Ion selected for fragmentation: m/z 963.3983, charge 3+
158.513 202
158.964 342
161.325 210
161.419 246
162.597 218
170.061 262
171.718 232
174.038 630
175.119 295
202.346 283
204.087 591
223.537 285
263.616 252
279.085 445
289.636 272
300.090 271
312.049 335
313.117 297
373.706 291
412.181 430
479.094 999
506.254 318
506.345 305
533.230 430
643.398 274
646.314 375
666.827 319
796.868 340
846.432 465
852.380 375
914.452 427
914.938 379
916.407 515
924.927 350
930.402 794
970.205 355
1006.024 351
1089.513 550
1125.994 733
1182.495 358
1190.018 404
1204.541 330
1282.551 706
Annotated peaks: none
Rank 1: no peptide assigned
Neutral mass: 2887.173 Da

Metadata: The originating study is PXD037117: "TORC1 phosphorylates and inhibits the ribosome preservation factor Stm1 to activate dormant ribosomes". Organisms in this study: Saccharomyces cerevisiae and Homo sapiens. Experimental condition: extract: phosphopeptides (Fe(III)-IMAC enrichment). MS used: Orbitrap Fusion Lumos.